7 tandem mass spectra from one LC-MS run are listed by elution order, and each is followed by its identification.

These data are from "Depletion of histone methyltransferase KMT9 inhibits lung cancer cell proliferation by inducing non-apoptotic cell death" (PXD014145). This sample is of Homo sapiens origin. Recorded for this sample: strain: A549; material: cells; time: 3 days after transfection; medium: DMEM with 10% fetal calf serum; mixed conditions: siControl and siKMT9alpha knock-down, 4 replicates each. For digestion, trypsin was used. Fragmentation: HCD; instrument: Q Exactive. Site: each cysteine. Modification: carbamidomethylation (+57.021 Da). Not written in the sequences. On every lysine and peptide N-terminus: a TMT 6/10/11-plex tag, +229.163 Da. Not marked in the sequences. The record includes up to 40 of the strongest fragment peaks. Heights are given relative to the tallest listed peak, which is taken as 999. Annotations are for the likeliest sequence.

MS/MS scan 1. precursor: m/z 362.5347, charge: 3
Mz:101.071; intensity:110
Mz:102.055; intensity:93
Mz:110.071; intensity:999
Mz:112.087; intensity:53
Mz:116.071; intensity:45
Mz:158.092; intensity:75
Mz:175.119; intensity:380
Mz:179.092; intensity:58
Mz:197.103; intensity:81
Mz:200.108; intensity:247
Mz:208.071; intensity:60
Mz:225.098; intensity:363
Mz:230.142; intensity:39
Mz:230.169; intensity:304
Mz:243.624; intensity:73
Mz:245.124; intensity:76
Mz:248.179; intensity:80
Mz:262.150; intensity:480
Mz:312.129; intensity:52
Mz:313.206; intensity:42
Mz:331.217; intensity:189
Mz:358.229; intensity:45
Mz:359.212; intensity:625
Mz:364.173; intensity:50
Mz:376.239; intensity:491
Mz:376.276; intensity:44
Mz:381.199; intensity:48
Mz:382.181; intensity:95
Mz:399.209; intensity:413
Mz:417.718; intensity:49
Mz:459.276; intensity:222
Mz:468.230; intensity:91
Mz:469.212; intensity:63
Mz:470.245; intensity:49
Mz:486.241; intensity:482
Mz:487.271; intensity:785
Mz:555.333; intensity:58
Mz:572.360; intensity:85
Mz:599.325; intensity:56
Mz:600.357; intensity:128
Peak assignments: 175.119 -> y1, 262.150 -> y2, 399.209 -> y3, 200.108 -> y3^2, 486.241 -> y4, 243.624 -> y4^2, 599.325 -> y5, 359.212 -> b1, 487.271 -> b2, 600.357 -> b3, 158.092 -> y1-NH3, 245.124 -> y2-NH3, 381.199 -> y3-H2O, 382.181 -> y3-NH3, 468.230 -> y4-H2O, 469.212 -> y4-NH3, 470.245 -> b2-NH3, 331.217 -> a1, 459.276 -> a2, 572.360 -> a3, 197.103 -> int(SH-CO), 225.098 -> int(SH), 312.129 -> int(SHS), 101.071 -> Imm-Q, 102.055 -> Imm-E, 110.071 -> Imm-H, 112.087 -> Imm-R-NH3, 230.169 -> whole tag
Sequence: EQLSHSR
Chance of being right: 0.99
Modifications: only the fixed ones; Elemental formula: C42[13C]4H77N14[15N]O15; Error: -0.5 ppm; From protein: Mitochondrial potassium channel (CCDC51, Q96ER9); Residues: 305-311

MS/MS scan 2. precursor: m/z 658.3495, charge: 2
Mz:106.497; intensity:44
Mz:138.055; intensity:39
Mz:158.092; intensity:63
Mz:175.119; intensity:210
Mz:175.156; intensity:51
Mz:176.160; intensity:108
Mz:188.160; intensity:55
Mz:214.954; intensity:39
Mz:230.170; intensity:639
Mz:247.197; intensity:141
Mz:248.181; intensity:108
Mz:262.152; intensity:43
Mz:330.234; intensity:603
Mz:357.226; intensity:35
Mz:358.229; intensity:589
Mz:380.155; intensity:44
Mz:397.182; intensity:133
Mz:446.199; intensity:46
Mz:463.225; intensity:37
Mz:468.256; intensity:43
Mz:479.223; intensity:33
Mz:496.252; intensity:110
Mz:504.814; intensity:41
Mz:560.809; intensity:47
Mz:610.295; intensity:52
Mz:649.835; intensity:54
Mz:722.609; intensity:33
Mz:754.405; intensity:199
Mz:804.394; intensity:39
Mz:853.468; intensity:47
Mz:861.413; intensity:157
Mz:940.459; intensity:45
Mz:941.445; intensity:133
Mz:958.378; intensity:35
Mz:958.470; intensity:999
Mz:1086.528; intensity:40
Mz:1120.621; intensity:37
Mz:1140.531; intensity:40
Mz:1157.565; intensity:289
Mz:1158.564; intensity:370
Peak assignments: 175.119 -> y1, 262.152 -> y2, 463.225 -> y4, 804.394 -> y8, 861.413 -> y9, 958.470 -> y10, 358.229 -> b1, 754.405 -> b6, 853.468 -> b7, 158.092 -> y1-NH3, 446.199 -> y4-NH3, 940.459 -> y10-H2O, 941.445 -> y10-NH3, 330.234 -> a1, 649.835 -> precursor-NH3^2, 397.182 -> int(PGGGQ), 496.252 -> int(PGGGQV), 230.170 -> whole tag
Sequence: QPGGGQVNSSR
Chance of being right: 0.99
Modifications: only the fixed ones; Elemental formula: C50[13C]4H91N18[15N]O19; Error: +0.1 ppm; From protein: mRNA decay activator protein ZFP36L1 (ZFP36L1, Q07352); Residues: 104-114

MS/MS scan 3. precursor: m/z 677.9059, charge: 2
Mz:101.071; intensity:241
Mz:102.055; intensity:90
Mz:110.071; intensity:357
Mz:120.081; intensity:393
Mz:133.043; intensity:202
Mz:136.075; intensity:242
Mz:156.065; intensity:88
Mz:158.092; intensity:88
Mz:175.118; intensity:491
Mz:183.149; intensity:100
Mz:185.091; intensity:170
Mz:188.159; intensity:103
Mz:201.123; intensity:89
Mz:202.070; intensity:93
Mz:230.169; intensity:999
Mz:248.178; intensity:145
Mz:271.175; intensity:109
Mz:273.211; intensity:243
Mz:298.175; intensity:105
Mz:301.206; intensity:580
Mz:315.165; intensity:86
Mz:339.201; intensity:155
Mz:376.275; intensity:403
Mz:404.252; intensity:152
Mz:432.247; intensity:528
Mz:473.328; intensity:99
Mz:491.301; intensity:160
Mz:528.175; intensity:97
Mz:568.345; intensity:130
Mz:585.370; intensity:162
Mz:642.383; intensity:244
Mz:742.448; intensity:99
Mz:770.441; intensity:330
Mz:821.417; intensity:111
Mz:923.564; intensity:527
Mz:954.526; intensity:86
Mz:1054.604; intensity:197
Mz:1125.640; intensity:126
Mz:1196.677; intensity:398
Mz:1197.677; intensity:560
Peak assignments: 175.118 -> y1, 585.370 -> y5, 923.564 -> y8, 1054.604 -> y9, 301.206 -> b1, 432.247 -> b2, 642.383 -> b4, 770.441 -> b5, 954.526 -> b7, 158.092 -> y1-NH3, 271.175 -> y2-NH3, 568.345 -> y5-NH3, 273.211 -> a1, 404.252 -> a2, 742.448 -> a5, 185.091 -> int(PS), 201.123 -> int(SI), 298.175 -> int(PSI), 339.201 -> int(PLQ), 101.071 -> Imm-Q, 230.169 -> whole tag
Sequence: AMPLQPSILR
Chance of being right: 0.99
Modifications: only the fixed ones; Elemental formula: C58[13C]4H108N15[15N]O15S; Error: -2.4 ppm; From protein: DNA polymerase delta subunit 2 (POLD2, P49005); Residues: 100-109

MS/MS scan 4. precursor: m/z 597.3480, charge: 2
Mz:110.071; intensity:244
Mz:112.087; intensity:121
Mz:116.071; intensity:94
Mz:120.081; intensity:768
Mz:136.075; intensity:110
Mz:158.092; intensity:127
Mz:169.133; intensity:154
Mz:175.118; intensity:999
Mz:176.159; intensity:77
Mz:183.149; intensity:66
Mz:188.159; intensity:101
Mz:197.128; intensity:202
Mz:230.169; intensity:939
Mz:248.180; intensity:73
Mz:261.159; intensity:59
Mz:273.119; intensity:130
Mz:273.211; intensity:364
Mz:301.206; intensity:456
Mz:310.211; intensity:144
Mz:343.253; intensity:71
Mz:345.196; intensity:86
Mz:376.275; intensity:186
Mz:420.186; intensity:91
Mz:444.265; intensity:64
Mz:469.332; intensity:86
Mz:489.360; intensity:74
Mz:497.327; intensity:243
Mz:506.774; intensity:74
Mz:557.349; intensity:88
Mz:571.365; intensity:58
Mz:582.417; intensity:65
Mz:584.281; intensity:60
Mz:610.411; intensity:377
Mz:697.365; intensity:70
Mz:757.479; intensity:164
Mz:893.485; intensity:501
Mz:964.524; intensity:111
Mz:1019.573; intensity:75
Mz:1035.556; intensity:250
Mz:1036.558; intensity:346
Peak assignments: 175.118 -> y1, 584.281 -> y4, 697.365 -> y5, 893.485 -> y7, 301.206 -> b1, 497.327 -> b3, 610.411 -> b4, 757.479 -> b5, 1019.573 -> b7, 158.092 -> y1-NH3, 273.119 -> y2-NH3, 420.186 -> y3-NH3, 273.211 -> a1, 469.332 -> a3, 582.417 -> a4, 169.133 -> int(PV-CO), 197.128 -> int(PV), 261.159 -> int(LF), 310.211 -> int(PVL), 112.087 -> Imm-R-NH3, 120.081 -> Imm-F, 230.169 -> whole tag
Sequence: APVLFFDR
Chance of being right: 0.99
Modifications: only the fixed ones; Elemental formula: C55[13C]4H89N12[15N]O13; Error: +0.6 ppm; From protein: ATP-binding cassette sub-family C member 4 (ABCC4, O15439); Residues: 808-815

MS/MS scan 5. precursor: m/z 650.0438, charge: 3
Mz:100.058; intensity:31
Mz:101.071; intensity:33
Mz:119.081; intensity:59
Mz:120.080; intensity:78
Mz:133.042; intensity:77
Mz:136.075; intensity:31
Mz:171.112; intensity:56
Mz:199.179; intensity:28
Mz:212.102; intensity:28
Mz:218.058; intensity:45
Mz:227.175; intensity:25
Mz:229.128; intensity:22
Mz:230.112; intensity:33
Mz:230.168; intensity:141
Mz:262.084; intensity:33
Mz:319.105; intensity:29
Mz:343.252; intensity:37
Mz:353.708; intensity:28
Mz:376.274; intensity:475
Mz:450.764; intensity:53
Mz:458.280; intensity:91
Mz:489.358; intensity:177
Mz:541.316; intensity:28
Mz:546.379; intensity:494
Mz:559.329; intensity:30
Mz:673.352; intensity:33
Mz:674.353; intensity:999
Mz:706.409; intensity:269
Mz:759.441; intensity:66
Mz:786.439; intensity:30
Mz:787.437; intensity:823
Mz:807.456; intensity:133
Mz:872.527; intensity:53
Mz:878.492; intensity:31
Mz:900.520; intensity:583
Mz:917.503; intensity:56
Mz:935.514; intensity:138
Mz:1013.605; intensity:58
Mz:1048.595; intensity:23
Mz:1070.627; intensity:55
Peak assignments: 376.274 -> y1, 489.358 -> y2, 546.379 -> y3, 706.409 -> y4, 353.708 -> y4^2, 807.456 -> y5, 878.492 -> y6, 935.514 -> y7, 1048.595 -> y8, 343.252 -> b1, 458.280 -> b2, 559.329 -> b3, 674.353 -> b4, 787.437 -> b5, 900.520 -> b6, 1013.605 -> b7, 1070.627 -> b8, 917.503 -> y7-H2O, 541.316 -> b3-H2O, 759.441 -> a5, 872.527 -> a6, 171.112 -> int(LG), 199.179 -> int(IL-CO), 212.102 -> int(GAT-H2O), 218.058 -> int(CG), 227.175 -> int(IL), 230.112 -> int(GAT), 262.084 -> int(TC), 319.105 -> int(TCG), 133.042 -> Imm-C(cam), 230.168 -> whole tag
Sequence: LDTDILLGATCGLK
Chance of being right: 0.99
Modifications: only the fixed ones; Elemental formula: C80[13C]8H152N18[15N]2O26S; Error: -1.1 ppm; From protein: Glycerol-3-phosphate phosphatase (PGP, A6NDG6); Residues: 262-275

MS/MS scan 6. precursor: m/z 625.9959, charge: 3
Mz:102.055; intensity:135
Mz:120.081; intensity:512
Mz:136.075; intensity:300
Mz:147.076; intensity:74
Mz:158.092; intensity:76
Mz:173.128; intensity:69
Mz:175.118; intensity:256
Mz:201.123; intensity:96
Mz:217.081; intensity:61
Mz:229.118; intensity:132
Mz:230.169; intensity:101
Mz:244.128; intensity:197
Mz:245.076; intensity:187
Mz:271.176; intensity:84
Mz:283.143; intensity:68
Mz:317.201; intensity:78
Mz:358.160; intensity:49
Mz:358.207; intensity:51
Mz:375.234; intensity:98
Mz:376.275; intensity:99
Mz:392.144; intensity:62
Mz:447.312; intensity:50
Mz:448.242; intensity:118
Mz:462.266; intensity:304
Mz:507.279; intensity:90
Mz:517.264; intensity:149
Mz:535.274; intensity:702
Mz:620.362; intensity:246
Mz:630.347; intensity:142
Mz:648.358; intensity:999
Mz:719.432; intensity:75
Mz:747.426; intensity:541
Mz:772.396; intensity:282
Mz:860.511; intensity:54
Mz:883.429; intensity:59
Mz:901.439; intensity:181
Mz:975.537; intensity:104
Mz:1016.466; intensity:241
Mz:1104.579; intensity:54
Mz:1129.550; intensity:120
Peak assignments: 175.118 -> y1, 375.234 -> y3, 462.266 -> y4, 772.396 -> y6, 901.439 -> y7, 1016.466 -> y8, 1129.550 -> y9, 317.201 -> b1, 448.242 -> b2, 535.274 -> b3, 648.358 -> b4, 747.426 -> b5, 860.511 -> b6, 975.537 -> b7, 1104.579 -> b8, 158.092 -> y1-NH3, 271.176 -> y2-NH3, 358.207 -> y3-NH3, 883.429 -> y7-H2O, 517.264 -> b3-H2O, 630.347 -> b4-H2O, 507.279 -> a3, 620.362 -> a4, 719.432 -> a5, 173.128 -> int(SL-CO), 201.123 -> int(SL), 217.081 -> int(DE-CO), 229.118 -> int(LD), 245.076 -> int(DE), 358.160 -> int(LDE), 392.144 -> int(DEF), 102.055 -> Imm-E, 120.081 -> Imm-F, 136.075 -> Imm-Y, 230.169 -> whole tag
Sequence: SMSLVLDEFYSSLR
Chance of being right: 0.99
Modifications: only the fixed ones; Elemental formula: C81[13C]4H135N18[15N]O26S; Error: +0.4 ppm; From protein: GPN-loop GTPase 1 (GPN1, Q9HCN4); Residues: 226-239

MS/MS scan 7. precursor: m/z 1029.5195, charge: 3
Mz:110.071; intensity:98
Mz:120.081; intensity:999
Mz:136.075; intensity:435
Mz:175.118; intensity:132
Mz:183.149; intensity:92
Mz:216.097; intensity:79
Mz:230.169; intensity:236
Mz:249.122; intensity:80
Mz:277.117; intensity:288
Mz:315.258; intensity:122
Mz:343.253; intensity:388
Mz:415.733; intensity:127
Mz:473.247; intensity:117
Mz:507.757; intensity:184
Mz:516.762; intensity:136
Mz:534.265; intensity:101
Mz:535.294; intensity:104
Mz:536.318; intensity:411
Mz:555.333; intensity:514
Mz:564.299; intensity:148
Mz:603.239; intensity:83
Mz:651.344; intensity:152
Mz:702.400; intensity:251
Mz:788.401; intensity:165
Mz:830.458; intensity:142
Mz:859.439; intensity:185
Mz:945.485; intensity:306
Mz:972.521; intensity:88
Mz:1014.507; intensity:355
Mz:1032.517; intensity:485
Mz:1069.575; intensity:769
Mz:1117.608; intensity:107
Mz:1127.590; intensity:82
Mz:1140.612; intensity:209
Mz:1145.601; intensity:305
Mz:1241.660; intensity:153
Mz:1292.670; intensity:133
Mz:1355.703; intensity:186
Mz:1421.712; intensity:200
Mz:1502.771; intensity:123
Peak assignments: 175.118 -> y1, 536.318 -> y4, 651.344 -> y5, 788.401 -> y6, 859.439 -> y7, 972.521 -> y8, 1069.575 -> y9, 535.294 -> y9^2, 1140.612 -> y10, 1241.660 -> y11, 1355.703 -> y12, 1502.771 -> y13, 343.253 -> b1, 555.333 -> b3, 702.400 -> b4, 830.458 -> b5, 945.485 -> b6, 1032.517 -> b7, 1145.601 -> b8, 1292.670 -> b9, 1421.712 -> b10, 1014.507 -> b7-H2O, 1127.590 -> b8-H2O, 315.258 -> a1, 1117.608 -> a8, 216.097 -> int(NT), 249.122 -> int(TF), 277.117 -> int(FE), 534.265 -> int(PLAHD), 603.239 -> int(PDFQD), 110.071 -> Imm-H, 120.081 -> Imm-F, 136.075 -> Imm-Y, 230.169 -> whole tag
Sequence: LPDFQDSIFEYFNTAPLAHDLTFR
Chance of being right: 0.99
Modifications: only the fixed ones; Elemental formula: C142[13C]4H209N32[15N]O41; Error: -0.7 ppm; From protein: Serine/threonine-protein kinase MRCK beta (CDC42BPB, Q9Y5S2); Residues: 944-967